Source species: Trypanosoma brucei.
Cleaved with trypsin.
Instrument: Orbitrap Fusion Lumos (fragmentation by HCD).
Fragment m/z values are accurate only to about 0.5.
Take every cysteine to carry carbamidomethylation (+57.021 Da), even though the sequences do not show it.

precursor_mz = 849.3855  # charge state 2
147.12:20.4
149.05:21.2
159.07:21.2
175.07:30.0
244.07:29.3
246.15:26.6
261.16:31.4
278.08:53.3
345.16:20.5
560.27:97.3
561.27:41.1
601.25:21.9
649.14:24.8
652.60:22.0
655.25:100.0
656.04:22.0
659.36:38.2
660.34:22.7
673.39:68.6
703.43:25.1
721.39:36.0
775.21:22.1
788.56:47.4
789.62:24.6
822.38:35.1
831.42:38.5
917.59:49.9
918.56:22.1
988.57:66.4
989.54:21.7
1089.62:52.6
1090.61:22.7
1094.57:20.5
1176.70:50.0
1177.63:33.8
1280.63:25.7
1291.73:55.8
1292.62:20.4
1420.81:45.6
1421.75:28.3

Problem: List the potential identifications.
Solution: YNEDSTAEDISQGLR
Assignment confidence: 99%
Other possibilities: none found

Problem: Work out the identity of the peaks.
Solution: 175.07 (y1+), 345.16 (y3+), 560.27 (y5+), 673.39 (y6+), 788.56 (y7+), 917.59 (y8+), 988.57 (y9+), 1089.62 (y10+), 1176.70 (y11+), 1291.73 (y12+), 1420.81 (y13+), 278.08 (b2+), 261.16 (b2-NH3+), 561.27 (y5+ isotope), 789.62 (y7+ isotope), 918.56 (y8+ isotope), 989.54 (y9+ isotope), 1090.61 (y10+ isotope), 1177.63 (y11+ isotope), 1292.62 (y12+ isotope), 1421.75 (y13+ isotope)

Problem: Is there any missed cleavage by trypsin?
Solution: Zero.

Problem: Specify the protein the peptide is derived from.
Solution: Acyltransferase, putative (Tb03.48K5.450, Q582Q3), residues 265 to 279.

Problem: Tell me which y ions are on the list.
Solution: y1, y3, y5, y6, y7, y8, y9, y10, y11, y12 and y13.

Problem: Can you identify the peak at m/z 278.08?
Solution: The ion at m/z 278.08 is b2+, corresponding to the first 2 residues (YN), charge 1+.